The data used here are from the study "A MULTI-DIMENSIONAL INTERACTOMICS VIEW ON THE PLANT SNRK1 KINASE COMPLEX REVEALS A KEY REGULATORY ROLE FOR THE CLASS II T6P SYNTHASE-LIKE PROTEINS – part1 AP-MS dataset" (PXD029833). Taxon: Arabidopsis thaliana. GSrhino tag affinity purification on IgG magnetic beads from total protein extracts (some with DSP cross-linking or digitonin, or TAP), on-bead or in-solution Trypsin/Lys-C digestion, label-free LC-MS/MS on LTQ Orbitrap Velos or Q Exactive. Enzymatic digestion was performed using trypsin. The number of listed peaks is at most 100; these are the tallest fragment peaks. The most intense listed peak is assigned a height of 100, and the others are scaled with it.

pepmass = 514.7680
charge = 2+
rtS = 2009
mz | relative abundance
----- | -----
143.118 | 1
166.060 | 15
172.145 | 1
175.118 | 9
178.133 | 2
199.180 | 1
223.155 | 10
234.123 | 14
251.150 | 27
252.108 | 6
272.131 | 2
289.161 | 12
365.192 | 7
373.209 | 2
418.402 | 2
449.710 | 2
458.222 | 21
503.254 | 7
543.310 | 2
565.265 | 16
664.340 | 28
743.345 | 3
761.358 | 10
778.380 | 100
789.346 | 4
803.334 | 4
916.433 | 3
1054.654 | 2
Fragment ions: 175.12 y1 +R | 289.16 y2 +N | 565.27 y4 +FE | 664.34 y5 +V | 778.38 y6 +N | 458.22 y7++ +H | 251.15 b2 +IH | 365.19 b3 +N | 272.13 y2-NH3 | 761.36 y6-NH3 | 449.71 y7-NH3++ | 223.16 a2 | 252.11 internal HN
Putative peptide: IHNVFENR, probability 99%
Formula: C45H69N15O13
Mass error: +1.5 ppm
Intensity explained: 79%
Cleavages seen: 6 of 7
Neutral mass: 1027.521 Da
Residues the ladder does not order: F5-E6